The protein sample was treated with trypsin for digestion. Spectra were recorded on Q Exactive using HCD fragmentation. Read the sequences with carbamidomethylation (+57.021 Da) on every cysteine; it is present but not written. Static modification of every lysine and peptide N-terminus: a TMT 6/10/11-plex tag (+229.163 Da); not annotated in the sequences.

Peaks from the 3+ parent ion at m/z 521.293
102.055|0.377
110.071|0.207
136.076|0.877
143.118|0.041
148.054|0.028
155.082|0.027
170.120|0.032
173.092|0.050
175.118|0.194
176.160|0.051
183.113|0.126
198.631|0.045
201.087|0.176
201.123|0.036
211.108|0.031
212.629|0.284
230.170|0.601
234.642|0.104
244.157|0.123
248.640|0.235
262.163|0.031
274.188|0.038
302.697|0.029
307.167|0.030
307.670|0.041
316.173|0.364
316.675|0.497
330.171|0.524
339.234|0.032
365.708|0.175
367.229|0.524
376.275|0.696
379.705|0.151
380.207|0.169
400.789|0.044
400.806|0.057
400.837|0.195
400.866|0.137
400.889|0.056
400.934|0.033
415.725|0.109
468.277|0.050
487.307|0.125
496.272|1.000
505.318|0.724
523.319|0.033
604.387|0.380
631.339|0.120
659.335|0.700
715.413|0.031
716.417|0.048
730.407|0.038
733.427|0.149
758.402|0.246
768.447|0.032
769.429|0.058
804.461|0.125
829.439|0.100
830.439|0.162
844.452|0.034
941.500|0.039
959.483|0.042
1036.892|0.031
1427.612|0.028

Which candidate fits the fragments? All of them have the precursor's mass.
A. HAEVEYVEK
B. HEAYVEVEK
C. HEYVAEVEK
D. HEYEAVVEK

C fits best.

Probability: 99%
Fragment assignments: {"Imm-E": 102.055, "Imm-H": 110.071, "Imm-Y": 136.076, "internal-AE-CO": 173.092, "internal-AE": 201.087, "tag ion": 230.170, "y2-H2O 2+": 244.157, "b2 2+": 248.640, "y3 2+": 302.697, "b3 2+": 330.171, "a1": 339.234, "b1": 367.229, "y1": 376.275, "b4 2+": 379.705, "a2": 468.277, "y2-H2O": 487.307, "b2": 496.272, "y2": 505.318, "y3": 604.387, "a3": 631.339, "b3": 659.335, "y4-H2O": 715.413, "a4": 730.407, "y4": 733.427, "b4": 758.402, "y5": 804.461, "b5": 829.439}